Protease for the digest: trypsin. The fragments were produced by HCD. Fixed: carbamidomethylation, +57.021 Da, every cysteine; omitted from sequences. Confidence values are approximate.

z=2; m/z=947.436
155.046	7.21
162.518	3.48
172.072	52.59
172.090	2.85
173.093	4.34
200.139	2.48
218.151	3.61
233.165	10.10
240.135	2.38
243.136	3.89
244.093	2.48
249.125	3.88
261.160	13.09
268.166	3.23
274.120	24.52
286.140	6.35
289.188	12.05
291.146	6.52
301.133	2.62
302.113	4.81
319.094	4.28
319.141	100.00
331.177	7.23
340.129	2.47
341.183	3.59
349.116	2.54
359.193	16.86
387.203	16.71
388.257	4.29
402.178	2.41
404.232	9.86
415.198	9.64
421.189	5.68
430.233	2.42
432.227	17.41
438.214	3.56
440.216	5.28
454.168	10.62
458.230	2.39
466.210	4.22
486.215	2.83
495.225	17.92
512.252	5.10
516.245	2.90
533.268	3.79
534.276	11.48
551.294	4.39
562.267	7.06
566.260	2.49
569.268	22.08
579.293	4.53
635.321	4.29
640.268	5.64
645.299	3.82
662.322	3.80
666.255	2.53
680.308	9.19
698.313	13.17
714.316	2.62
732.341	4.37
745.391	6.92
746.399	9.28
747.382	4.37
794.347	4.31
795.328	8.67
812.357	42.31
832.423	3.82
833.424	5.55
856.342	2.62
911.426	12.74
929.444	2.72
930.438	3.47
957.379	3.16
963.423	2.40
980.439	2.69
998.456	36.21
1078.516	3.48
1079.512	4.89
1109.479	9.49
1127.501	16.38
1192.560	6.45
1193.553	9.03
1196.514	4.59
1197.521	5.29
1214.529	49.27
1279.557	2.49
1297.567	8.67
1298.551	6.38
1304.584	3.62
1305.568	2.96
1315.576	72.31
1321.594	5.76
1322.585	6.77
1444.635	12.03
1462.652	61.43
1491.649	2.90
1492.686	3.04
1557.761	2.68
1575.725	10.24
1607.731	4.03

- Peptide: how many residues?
  Its length is 17 residues.

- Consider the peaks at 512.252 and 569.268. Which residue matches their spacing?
  Delta = 57.016; match: glycine (G) (residue mass 57.021).

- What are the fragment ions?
  m/z 359.193: y3
m/z 512.252: y4
m/z 569.268: y5
m/z 698.313: y6
m/z 812.357: y7
m/z 911.426: y8
m/z 998.456: y9
m/z 1127.501: y10
m/z 1214.529: y11
m/z 1315.576: y12
m/z 1462.652: y13
m/z 1575.725: y14
m/z 172.072: b2
m/z 319.141: b3
m/z 432.227: b4
m/z 579.293: b5
m/z 341.183: y3-H2O
m/z 495.225: y4-NH3
m/z 680.308: y6-H2O
m/z 794.347: y7-H2O
m/z 795.328: y7-NH3
m/z 980.439: y9-H2O
m/z 1109.479: y10-H2O
m/z 1196.514: y11-H2O
m/z 1197.521: y11-NH3
m/z 1297.567: y12-H2O
m/z 1298.551: y12-NH3
m/z 1444.635: y13-H2O
m/z 155.046: b2-NH3
m/z 301.133: b3-H2O
m/z 302.113: b3-NH3
m/z 415.198: b4-NH3
m/z 562.267: b5-NH3
m/z 662.322: b6-H2O
m/z 291.146: a3
m/z 404.232: a4
m/z 233.165: int. FL-CO
m/z 244.093: int. NE
m/z 249.125: int. FT
m/z 261.160: int. FL
m/z 454.168: int. NEGH[+15.9949]

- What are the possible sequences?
  #1 GNFLFTSESVNEGH[+15.9949]PDK (90%)